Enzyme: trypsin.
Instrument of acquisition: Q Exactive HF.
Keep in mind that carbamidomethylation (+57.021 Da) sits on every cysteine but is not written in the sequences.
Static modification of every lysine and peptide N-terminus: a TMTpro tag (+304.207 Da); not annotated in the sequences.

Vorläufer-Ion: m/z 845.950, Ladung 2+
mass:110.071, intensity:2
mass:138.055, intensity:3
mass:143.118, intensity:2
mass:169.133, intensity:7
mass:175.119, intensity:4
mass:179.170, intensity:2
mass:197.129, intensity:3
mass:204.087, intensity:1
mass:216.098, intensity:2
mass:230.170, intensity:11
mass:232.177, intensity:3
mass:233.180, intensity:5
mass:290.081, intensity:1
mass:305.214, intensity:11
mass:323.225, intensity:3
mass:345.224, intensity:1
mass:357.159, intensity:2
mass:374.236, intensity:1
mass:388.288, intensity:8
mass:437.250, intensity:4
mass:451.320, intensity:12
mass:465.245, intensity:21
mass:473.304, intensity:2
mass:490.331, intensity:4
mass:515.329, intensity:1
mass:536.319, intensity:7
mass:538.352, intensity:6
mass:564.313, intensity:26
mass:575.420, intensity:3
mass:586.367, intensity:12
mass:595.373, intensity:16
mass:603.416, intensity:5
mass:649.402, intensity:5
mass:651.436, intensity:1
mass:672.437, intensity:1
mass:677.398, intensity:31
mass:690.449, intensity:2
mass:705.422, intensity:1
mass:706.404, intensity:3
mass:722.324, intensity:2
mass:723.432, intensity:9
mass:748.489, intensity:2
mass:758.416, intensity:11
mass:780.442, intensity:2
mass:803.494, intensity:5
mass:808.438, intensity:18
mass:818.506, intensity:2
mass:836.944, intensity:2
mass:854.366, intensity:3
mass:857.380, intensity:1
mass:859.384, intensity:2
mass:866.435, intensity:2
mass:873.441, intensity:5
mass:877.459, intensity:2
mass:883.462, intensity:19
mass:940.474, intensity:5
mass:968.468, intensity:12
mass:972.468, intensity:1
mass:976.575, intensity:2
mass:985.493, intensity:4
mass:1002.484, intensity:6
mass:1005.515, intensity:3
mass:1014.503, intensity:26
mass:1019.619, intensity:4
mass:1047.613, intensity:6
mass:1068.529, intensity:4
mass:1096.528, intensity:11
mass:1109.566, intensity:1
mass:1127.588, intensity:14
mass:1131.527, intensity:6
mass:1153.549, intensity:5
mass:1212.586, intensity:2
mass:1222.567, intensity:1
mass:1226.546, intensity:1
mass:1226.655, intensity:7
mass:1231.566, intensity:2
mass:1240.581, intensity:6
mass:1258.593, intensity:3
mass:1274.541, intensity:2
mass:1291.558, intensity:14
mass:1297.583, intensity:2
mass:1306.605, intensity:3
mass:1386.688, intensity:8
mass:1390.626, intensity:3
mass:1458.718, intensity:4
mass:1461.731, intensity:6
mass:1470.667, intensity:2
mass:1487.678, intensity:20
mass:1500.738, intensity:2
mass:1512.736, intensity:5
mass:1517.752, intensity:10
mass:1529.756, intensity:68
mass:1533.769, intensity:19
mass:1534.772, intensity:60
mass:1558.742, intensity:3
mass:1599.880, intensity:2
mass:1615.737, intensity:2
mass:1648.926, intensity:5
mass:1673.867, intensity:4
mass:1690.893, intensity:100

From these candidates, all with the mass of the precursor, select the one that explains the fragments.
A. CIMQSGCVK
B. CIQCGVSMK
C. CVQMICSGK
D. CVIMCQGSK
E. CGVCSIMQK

(D)
Number of matched b and y ions: 4 for A, 6 for B, 8 for C, 16 for D and 4 for E.

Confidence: 99%
Peak labels: prec at 1690.89, b3 at 677.40, y6 at 1014.50, b2 at 564.31, b1 at 465.25, y5 at 883.46, b4 at 808.44, y3 at 595.37, y7 at 1127.59, b5 at 968.47, y1 at 451.32, b6 at 1096.53, tag ion at 305.21, y4 at 723.43, a2 at 536.32, y8 at 1226.66, y2 at 538.35, b8 at 1240.58, b7 at 1153.55, a5 at 940.47, a3 at 649.40, a1 at 437.25, a6 at 1068.53, y4-NH3 at 706.40, a4 at 780.44, prec-H2O²⁺ at 836.94, a8 at 1212.59, y5-NH3 at 866.44, b8-H2O at 1222.57, y4-H2O at 705.42